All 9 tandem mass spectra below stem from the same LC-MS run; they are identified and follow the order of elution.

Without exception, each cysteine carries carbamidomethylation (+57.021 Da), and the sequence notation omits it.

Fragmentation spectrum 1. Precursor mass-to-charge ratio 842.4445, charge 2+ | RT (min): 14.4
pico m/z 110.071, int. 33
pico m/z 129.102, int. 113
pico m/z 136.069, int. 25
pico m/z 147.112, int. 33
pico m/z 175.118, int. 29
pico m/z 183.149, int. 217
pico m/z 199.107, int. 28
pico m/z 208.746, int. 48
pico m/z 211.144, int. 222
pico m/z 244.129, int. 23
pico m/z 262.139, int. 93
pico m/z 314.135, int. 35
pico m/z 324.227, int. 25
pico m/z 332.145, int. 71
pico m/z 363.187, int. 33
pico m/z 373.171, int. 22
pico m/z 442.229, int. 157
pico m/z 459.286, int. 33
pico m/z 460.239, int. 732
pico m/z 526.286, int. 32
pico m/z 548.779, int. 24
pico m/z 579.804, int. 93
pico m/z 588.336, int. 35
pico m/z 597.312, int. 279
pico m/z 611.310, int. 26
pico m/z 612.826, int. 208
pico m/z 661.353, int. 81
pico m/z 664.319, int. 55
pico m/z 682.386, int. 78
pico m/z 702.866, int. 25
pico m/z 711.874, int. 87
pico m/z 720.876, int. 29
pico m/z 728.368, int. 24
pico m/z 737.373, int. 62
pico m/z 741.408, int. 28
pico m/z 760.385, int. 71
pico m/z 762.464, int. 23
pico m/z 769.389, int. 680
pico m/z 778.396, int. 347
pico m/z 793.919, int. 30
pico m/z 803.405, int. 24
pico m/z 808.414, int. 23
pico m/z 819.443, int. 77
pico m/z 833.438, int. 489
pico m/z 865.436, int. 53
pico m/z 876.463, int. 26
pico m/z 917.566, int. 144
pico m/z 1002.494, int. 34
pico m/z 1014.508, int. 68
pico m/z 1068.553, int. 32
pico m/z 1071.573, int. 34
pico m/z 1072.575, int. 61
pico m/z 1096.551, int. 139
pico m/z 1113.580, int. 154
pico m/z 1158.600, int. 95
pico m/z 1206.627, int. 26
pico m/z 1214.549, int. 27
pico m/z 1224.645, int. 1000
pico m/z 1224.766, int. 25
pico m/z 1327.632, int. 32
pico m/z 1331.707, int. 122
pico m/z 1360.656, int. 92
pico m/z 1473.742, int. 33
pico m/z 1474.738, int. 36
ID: PIISDRHGGYKPTDK, very strong, 99%
Intensity explained: 76%
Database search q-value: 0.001
Fragment matches: {"1224.645": "b11", "460.239": "y4", "769.389": "b14^2", "833.438": "precursor-H2O^2", "211.144": "b2", "183.149": "a2", "612.826": "b11^2", "442.229": "y4-H2O", "1096.551": "b10", "129.102": "y1-H2O", "1158.600": "y10", "579.804": "y10^2", "262.139": "y2", "1360.656": "y12", "711.874": "b13^2", "661.353": "b12^2", "682.386": "b6", "819.443": "b7", "760.385": "b14-H2O^2", "737.373": "y13^2", "865.436": "y8", "1474.738": "y13+i", "588.336": "y5", "314.135": "int PTD", "1002.494": "y9", "363.187": "y3", "147.112": "y1", "1473.742": "y13", "110.071": "imm H", "526.286": "b5", "1068.553": "a10", "793.919": "y14^2", "199.107": "int PT", "1206.627": "b11-H2O", "876.463": "b8", "702.866": "b13-H2O^2", "324.227": "b3", "548.779": "b10^2", "728.368": "y13-H2O^2", "244.129": "y2-H2O", "808.414": "y7"}

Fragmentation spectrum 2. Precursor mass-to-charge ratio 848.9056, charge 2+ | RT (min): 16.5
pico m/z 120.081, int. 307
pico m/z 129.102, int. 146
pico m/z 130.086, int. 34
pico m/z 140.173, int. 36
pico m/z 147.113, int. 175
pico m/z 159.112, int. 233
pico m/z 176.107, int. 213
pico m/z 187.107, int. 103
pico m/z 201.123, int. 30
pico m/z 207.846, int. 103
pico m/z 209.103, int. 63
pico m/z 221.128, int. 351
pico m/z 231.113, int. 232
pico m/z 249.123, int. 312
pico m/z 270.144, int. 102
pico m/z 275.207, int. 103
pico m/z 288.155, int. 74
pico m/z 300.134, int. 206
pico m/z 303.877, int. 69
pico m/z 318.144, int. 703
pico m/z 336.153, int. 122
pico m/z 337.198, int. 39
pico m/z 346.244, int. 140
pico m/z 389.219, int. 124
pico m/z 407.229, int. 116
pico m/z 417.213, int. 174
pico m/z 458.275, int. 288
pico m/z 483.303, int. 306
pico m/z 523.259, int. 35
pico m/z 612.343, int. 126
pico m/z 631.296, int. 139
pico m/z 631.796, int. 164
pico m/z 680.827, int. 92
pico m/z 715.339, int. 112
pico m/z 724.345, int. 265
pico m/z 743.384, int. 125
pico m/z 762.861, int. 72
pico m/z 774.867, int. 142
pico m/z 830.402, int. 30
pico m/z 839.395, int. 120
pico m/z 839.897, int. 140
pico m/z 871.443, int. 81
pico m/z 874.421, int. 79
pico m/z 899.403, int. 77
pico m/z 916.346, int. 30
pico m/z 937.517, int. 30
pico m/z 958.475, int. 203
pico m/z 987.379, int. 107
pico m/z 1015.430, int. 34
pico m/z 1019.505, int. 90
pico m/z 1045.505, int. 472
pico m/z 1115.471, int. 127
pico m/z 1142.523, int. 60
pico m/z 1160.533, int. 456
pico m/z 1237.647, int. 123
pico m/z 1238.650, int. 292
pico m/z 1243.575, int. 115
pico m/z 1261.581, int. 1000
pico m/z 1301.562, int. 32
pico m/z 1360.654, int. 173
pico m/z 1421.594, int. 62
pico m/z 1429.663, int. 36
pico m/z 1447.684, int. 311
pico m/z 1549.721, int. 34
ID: FTSVTDSSQMEHAKK with an M+1 precursor, very strong, 99%
Intensity explained: 78%
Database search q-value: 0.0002
Fragment matches: {"1261.581": "y11", "318.144": "b3-H2O", "1045.505": "y9", "1160.533": "y10", "221.128": "a2", "249.123": "b2", "1447.684": "y13", "120.081": "imm F", "483.303": "y4", "724.345": "y13^2", "159.112": "int SV-CO", "231.113": "b2-H2O", "958.475": "y8", "147.113": "y1", "417.213": "b4-H2O", "1360.654": "y12", "631.796": "y11^2+i", "129.102": "y1-H2O", "774.867": "y14^2", "839.897": "precursor-H2O^2+i", "346.244": "y3", "631.296": "y11^2", "612.343": "y5", "743.384": "y6", "336.153": "b3", "839.395": "precursor-H2O^2", "1243.575": "y11-H2O", "715.339": "y13-H2O^2", "187.107": "int SV", "275.207": "y2", "270.144": "int TSV-H2O", "680.827": "y12^2", "871.443": "y7", "288.155": "int TSV", "209.103": "int HA", "1421.594": "b13", "1142.523": "y10-H2O", "337.198": "int HAK", "1429.663": "y13-H2O", "523.259": "y9^2", "130.086": "y1-NH3", "201.123": "int VT"}

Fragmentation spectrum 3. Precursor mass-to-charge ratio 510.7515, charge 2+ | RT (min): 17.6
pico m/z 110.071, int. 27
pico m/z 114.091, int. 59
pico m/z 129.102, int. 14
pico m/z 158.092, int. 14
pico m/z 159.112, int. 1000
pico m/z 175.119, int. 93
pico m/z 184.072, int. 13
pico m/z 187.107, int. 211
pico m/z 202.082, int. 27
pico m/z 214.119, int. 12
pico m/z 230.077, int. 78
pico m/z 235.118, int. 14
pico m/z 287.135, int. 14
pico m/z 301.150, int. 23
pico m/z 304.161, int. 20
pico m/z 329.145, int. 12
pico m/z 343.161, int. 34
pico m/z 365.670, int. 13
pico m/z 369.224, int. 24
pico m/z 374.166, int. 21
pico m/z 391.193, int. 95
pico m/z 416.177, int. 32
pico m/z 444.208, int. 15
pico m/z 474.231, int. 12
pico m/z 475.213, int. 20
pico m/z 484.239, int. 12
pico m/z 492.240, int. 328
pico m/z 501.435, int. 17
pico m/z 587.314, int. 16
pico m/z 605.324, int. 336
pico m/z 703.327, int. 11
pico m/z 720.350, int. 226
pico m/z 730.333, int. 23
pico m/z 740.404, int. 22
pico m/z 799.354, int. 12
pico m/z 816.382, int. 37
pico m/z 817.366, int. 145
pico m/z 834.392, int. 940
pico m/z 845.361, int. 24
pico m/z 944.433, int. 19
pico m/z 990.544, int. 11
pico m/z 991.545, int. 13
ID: SVNDLTSQ[Deamidated]R, very strong, 99%
Intensity explained: 92%
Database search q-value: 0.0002
Fragment matches: {"159.112": "a2", "834.392": "y7", "605.324": "y5", "492.240": "y4", "720.350": "y6", "187.107": "b2", "817.366": "y7-NH3", "391.193": "y3", "175.119": "y1", "230.077": "int ND", "816.382": "y7-H2O", "343.161": "int NDL", "416.177": "b4", "202.082": "int ND-CO", "301.150": "b3", "374.166": "y3-NH3", "304.161": "y2", "475.213": "y4-NH3", "587.314": "y5-H2O", "444.208": "int NDLT", "158.092": "y1-NH3", "287.135": "y2-NH3", "214.119": "int VN", "474.231": "y4-H2O", "329.145": "int VND", "703.327": "y6-NH3"}

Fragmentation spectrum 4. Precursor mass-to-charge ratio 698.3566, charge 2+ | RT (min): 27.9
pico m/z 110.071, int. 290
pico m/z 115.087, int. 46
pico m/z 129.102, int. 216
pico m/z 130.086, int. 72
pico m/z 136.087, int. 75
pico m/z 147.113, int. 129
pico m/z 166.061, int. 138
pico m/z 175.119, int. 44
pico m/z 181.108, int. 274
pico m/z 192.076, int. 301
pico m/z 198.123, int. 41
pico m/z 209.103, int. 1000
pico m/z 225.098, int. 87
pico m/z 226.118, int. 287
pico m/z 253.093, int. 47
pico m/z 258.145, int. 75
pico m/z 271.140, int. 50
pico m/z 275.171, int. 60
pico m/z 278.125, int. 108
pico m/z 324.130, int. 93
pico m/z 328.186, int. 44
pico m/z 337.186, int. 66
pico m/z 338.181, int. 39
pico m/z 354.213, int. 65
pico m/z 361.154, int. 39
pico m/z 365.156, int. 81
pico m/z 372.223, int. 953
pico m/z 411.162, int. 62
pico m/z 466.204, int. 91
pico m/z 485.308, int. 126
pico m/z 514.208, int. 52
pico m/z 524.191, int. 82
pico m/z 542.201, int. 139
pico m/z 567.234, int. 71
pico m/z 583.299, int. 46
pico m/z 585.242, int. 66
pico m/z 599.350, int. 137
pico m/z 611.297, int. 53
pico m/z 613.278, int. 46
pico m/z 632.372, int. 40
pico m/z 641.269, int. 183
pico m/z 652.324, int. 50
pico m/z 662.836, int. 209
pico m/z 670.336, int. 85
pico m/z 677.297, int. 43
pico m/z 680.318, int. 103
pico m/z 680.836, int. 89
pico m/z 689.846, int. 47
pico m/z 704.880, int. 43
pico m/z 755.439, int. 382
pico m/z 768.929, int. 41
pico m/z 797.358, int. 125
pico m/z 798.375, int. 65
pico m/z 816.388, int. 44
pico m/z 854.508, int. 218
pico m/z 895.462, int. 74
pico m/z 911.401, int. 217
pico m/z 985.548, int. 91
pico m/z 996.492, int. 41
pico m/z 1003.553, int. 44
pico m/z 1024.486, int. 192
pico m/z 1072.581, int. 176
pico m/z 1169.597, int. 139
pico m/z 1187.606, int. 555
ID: AHS[Formyl]SMVGVNLPQK, strong, 90%
Intensity explained: 77%
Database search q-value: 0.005
Fragment matches: {"209.103": "b2", "372.223": "y3", "1187.606": "y11", "755.439": "y7", "110.071": "imm H", "226.118": "int PQ", "181.108": "a2", "854.508": "y8", "911.401": "b9", "129.102": "y1-H2O", "662.836": "y12^2", "1024.486": "b10", "641.269": "b6", "1072.581": "y10", "542.201": "b5", "1169.597": "y11-H2O", "599.350": "y5", "147.113": "y1", "485.308": "y4", "797.358": "b8", "324.130": "b3", "985.548": "y9", "225.098": "int HS[Formyl]-CO", "524.191": "b5-H2O", "258.145": "y2-NH3", "130.086": "y1-NH3", "354.213": "y3-H2O", "411.162": "b4", "275.171": "y2", "514.208": "a5", "271.140": "int GVN", "689.846": "precursor-NH3^2", "253.093": "int HS[Formyl]", "613.278": "a6", "198.123": "int PQ-CO", "996.492": "a10"}

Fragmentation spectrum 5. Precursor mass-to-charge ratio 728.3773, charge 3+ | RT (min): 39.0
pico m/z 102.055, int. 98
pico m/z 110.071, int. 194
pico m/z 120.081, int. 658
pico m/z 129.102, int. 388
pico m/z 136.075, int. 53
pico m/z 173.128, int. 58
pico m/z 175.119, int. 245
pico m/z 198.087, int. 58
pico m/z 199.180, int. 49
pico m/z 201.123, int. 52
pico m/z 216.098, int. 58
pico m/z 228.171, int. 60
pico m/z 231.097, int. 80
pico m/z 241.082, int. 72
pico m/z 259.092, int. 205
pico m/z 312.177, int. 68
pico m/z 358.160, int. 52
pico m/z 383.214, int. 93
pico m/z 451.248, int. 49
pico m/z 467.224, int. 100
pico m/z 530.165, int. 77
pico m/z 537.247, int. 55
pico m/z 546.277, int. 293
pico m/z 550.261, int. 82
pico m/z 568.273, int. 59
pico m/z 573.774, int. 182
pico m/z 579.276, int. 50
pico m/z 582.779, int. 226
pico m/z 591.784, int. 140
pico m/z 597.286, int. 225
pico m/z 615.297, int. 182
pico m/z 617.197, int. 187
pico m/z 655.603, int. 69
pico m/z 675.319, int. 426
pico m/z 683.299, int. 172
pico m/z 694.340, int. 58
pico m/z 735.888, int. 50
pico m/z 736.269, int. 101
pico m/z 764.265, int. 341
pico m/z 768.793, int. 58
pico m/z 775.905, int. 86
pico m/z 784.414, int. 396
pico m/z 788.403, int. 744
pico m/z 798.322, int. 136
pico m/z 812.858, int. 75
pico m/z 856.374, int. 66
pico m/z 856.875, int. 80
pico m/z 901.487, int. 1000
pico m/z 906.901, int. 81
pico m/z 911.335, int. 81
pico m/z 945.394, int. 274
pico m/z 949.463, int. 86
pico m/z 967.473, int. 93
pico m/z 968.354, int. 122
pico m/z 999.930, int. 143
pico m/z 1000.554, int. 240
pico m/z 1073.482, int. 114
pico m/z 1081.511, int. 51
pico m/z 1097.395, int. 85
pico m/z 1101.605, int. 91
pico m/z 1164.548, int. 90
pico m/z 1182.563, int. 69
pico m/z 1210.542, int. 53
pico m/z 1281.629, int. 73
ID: EEVKEPPGTNTVILEYAHR with an M+1 precursor, very strong, 99%
Intensity explained: 62%
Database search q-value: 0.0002
Fragment matches: {"901.487": "y7", "788.403": "y6", "675.319": "y5", "784.414": "y14^2", "546.277": "y4", "175.119": "y1", "1000.554": "y8", "582.779": "b11-H2O^2", "597.286": "b5-H2O", "259.092": "b2", "110.071": "imm H", "615.297": "b5", "591.784": "b11^2", "467.224": "int PPGTN", "102.055": "a1", "967.473": "b9", "383.214": "y3", "1101.605": "y9", "1164.548": "b11-H2O", "775.905": "y14-NH3^2", "949.463": "b9-H2O", "231.097": "a2", "1281.629": "b12", "241.082": "b2-H2O", "1182.563": "b11", "312.177": "y2", "228.171": "int VK", "568.273": "int PPGTNT", "694.340": "b6-H2O", "216.098": "int TN", "198.087": "int TN-H2O", "173.128": "int TV-CO", "136.075": "imm Y", "358.160": "b3", "201.123": "int TV", "1081.511": "b10", "735.888": "y13^2", "451.248": "y7^2"}

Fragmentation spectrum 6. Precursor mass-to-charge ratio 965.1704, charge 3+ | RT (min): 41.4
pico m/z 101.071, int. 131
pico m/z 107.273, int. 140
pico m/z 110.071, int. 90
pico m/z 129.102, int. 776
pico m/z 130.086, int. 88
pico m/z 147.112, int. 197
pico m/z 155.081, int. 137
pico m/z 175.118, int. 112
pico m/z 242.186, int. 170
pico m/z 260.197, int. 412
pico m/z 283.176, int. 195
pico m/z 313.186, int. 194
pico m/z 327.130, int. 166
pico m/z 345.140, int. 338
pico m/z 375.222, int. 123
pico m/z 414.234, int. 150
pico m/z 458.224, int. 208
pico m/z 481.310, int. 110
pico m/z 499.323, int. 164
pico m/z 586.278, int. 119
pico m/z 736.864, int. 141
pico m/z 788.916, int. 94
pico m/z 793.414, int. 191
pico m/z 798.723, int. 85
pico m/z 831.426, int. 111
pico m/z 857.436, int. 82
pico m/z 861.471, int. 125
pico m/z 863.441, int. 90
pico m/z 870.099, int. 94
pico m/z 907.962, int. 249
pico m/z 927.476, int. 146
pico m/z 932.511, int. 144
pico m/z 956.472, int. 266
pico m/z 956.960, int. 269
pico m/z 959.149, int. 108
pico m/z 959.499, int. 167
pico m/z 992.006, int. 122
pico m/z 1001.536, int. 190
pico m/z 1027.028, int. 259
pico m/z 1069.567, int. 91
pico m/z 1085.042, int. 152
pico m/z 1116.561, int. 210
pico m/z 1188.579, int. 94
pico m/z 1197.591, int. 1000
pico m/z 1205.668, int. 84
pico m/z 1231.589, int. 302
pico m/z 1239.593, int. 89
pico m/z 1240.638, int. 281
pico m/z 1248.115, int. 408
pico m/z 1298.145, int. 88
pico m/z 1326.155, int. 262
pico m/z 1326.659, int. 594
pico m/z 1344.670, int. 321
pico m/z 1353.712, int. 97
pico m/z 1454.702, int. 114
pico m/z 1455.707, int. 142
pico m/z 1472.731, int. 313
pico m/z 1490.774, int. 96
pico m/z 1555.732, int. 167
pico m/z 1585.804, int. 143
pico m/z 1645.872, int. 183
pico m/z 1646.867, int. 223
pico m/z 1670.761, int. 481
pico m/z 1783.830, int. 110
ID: LKGVTPEDAGTVSFHLGNHASSAQLTVR with an M+1 precursor, strong, 90%
Intensity explained: 39%
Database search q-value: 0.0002
Fragment matches: {"1197.591": "y23^2", "1326.659": "y26^2+i", "1248.115": "y24^2", "345.140": "int DAGT", "1240.638": "y12", "1326.155": "y26^2", "1027.028": "y20^2", "313.186": "int AQL", "242.186": "b2", "499.323": "b5", "414.234": "int AQLT", "932.511": "y9", "101.071": "imm Q", "861.471": "y8", "175.118": "y1", "481.310": "b5-H2O", "959.149": "precursor-NH3^3", "1353.712": "y13", "1490.774": "y14", "1188.579": "y23-H2O^2", "110.071": "imm H", "1239.593": "y24-NH3^2"}

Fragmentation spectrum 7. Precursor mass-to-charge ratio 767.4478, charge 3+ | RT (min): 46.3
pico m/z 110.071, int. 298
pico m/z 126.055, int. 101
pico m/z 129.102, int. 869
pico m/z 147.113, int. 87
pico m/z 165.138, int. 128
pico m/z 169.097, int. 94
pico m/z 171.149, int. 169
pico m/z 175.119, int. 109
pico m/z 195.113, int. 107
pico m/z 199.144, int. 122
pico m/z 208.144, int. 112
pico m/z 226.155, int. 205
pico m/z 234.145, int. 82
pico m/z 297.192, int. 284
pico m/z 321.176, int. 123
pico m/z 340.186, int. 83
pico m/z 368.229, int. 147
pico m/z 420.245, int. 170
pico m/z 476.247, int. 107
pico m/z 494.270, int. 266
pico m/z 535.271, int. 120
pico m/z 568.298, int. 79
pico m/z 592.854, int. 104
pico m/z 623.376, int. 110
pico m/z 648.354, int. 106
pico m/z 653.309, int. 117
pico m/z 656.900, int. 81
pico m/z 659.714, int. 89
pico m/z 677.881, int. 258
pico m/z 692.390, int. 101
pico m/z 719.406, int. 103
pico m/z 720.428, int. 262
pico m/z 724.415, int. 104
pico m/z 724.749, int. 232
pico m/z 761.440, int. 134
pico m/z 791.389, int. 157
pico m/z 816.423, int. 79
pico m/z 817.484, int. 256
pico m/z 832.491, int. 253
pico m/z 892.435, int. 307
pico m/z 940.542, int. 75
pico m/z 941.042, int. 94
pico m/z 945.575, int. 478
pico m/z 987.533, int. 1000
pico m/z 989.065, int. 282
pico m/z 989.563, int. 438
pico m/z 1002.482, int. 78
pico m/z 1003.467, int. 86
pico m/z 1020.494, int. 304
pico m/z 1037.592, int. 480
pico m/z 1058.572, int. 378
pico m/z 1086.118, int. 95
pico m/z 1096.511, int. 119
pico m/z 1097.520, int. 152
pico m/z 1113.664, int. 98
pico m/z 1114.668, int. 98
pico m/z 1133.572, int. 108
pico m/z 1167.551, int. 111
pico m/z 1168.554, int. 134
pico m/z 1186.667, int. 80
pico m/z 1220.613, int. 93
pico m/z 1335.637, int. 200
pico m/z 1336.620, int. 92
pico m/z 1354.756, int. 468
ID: KPPPPTTLIPAKAPEIIDVSSK with an M+1 precursor, very strong, 99%
Intensity explained: 70%
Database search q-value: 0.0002
Fragment matches: {"987.533": "y9", "129.102": "y1-H2O", "1037.592": "y20^2", "945.575": "b9", "1354.756": "y13", "989.563": "y19^2+i", "1058.572": "y10", "297.192": "int PAK", "989.065": "y19^2", "494.270": "y9^2", "677.881": "y13^2", "817.484": "b16-H2O^2", "832.491": "b8", "724.749": "y21^3+i", "226.155": "b2", "420.245": "y4", "368.229": "int PAKA", "761.440": "y7", "321.176": "y3", "535.271": "y5", "208.144": "b2-H2O", "623.376": "int PPTTLI", "195.113": "int PP", "648.354": "y6", "724.415": "y21^3", "719.406": "b7", "1114.668": "b11+i", "1113.664": "b11", "1086.118": "y21^2", "941.042": "b18^2+i", "169.097": "int PA", "659.714": "y19^3", "147.113": "y1", "340.186": "int PEI", "234.145": "y2", "656.900": "b13^2", "1186.667": "y11", "568.298": "int PEIID", "940.542": "b18^2"}

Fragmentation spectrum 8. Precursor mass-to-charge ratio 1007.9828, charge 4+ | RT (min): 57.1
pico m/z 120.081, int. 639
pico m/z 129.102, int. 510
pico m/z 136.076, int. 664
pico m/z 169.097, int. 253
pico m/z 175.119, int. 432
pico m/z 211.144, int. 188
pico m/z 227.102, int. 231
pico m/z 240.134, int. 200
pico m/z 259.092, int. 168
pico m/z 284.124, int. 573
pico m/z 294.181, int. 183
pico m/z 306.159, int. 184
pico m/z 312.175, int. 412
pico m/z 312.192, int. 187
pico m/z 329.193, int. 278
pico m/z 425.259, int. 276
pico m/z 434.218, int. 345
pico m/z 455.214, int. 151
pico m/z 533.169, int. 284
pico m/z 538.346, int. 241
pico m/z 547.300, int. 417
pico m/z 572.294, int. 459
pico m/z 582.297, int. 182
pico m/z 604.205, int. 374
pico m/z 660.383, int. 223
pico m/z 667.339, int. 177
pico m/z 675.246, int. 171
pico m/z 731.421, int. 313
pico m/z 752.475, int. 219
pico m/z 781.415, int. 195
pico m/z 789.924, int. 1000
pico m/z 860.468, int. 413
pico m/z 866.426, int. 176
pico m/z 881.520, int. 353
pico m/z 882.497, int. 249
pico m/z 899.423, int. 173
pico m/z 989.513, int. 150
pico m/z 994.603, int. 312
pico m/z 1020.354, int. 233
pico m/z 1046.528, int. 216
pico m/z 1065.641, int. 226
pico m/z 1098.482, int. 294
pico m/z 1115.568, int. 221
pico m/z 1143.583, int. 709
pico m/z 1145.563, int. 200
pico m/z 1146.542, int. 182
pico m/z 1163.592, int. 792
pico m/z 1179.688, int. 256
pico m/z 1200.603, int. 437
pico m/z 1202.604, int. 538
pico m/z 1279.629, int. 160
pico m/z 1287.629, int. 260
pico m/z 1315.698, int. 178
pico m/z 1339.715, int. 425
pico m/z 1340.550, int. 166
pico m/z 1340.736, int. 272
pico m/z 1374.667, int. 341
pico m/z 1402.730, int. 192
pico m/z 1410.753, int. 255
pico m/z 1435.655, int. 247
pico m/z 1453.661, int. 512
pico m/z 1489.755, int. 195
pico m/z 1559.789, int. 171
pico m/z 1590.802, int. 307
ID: EELNEMISHEQLPELDNLGLDSFSSGPGEEALLQMR with an M+1 precursor, strong, 85%
Intensity explained: 36%
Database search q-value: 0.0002
Fragment matches: {"1143.583": "y10", "120.081": "imm F", "284.124": "int PGE", "1453.661": "b12", "572.294": "y10^2", "1200.603": "y11", "175.119": "y1", "547.300": "y4", "860.468": "y7", "434.218": "y3", "1374.667": "y13", "731.421": "y6", "1287.629": "y12", "1435.655": "b12-H2O", "660.383": "y5", "1046.528": "y9", "306.159": "y2", "259.092": "b2", "455.214": "int PELD", "989.513": "y8"}

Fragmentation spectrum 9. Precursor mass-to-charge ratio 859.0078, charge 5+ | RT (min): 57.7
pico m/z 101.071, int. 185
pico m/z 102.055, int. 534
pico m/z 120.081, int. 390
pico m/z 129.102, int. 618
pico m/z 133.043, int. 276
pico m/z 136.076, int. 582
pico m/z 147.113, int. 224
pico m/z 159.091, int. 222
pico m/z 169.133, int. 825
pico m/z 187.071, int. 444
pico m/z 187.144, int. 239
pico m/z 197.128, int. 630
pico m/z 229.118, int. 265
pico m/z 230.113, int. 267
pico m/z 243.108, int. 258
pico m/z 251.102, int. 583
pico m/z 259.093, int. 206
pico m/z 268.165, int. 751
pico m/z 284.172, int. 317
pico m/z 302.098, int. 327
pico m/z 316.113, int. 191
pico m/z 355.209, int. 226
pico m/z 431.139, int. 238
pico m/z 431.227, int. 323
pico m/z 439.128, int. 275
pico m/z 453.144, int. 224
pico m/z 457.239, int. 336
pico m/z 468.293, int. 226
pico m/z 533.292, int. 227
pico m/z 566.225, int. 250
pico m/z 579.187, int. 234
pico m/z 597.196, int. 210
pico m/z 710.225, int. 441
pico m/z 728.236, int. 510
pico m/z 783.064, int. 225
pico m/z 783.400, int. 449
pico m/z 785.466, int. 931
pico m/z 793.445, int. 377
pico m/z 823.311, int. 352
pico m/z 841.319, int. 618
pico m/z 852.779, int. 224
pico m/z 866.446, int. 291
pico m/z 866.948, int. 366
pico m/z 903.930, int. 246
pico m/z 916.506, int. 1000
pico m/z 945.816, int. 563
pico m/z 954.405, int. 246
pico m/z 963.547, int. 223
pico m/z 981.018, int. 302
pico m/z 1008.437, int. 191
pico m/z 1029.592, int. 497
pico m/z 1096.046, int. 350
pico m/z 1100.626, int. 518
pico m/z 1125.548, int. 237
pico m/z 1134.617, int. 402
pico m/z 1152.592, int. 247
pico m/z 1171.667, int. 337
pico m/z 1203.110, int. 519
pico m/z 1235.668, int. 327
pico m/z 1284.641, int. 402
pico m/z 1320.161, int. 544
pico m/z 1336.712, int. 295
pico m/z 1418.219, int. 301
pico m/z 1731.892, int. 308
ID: DYCGTMIIDGEEAPVAYTLDDTKPEGNYAAIMGFILAHK with an M+1 precursor, very strong, 99%
Intensity explained: 77%
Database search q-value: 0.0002
Fragment matches: {"916.506": "y8", "785.466": "y7", "169.133": "int PV-CO", "268.165": "int APV", "197.128": "int PV", "129.102": "y1-H2O", "841.319": "b7", "251.102": "a2", "136.076": "imm Y", "945.816": "y26^3", "1320.161": "y24^2", "102.055": "imm E", "1203.110": "y22^2", "1100.626": "y10", "728.236": "b6", "1029.592": "y9", "187.071": "int GE", "710.225": "b6-H2O", "1284.641": "y23^2", "120.081": "imm F", "866.948": "y16^2+i", "823.311": "b7-H2O", "1096.046": "y20^2", "1171.667": "y11", "302.098": "int DGE", "431.227": "int PVAY", "284.172": "y2", "1731.892": "y16", "981.018": "y18^2", "1418.219": "y26^2", "866.446": "y16^2", "133.043": "imm C(cam)", "439.128": "b3", "229.118": "int ID", "1152.592": "y21^2", "954.405": "b8", "431.139": "int DGEE", "579.187": "b5-H2O", "355.209": "y3", "468.293": "y4", "147.113": "y1", "597.196": "b5", "259.093": "int EE", "316.113": "int GEE"}

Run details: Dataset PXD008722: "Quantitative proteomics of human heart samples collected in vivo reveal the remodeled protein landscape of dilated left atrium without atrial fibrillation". Sample source (organism): Homo sapiens. Deep label-free proteomics of cardiac biopsies taken during mitral valve surgery from patients with mitral valve regurgitation and dilated left atrium but no atrial fibrillation, comparing right atrium, left atrium and left ventricle. These runs cover only right atrial biopsies from three individuals, each pre-fractionated into 12 high-pH fractions. Experimental condition: material: right atrium biopsy; clinical group: mitral valve regurgitation; fraction: 4. Cleaved with trypsin. The fragmentation method was HCD, and the measurements were made on Q Exactive.